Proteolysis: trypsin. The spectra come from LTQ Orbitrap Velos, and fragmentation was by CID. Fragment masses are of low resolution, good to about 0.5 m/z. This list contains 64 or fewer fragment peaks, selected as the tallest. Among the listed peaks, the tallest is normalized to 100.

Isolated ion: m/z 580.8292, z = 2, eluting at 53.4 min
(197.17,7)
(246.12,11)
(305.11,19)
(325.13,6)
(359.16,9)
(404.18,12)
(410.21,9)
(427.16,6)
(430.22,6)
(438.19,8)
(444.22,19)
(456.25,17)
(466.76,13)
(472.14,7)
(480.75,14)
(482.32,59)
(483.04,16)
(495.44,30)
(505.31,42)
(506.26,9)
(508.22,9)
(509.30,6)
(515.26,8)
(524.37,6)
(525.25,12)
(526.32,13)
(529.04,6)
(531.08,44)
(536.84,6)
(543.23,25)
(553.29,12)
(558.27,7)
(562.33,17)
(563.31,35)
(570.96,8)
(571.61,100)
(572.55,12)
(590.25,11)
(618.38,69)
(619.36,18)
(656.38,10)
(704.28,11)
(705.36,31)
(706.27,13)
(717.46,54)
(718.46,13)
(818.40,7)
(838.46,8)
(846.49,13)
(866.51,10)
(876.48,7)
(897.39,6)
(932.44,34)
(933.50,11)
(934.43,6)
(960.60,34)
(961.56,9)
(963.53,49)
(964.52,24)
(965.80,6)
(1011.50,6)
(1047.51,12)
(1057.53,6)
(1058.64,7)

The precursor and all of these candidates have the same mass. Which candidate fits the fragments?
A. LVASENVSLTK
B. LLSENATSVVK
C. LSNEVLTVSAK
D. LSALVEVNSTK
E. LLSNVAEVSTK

Select C (LSNEVLTVSAK). The counts of b and y ions that match are 2 for A, 5 for B, 14 for C, 4 for D and 4 for E.

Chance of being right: 99%
Interpreted peaks: 305.11 y3 | 359.16 y7^2 | 404.18 y4 | 427.16 b4-NH3 | 444.22 b4 | 480.75 y9^2 | 505.31 y5 | 506.26 y5 iso1 | 515.26 a5 or y10-H2O^2 | 524.37 y10^2 | 525.25 b5-H2O | 526.32 b5-NH3 | 543.23 b5 | 571.61 p-H2O^2 | 618.38 y6 | 619.36 y6 iso1 | 656.38 b6 | 717.46 y7 | 718.46 y7 iso1 | 838.46 b8-H2O | 846.49 y8 | 960.60 y9 | 961.56 y9 iso1 | 1047.51 y10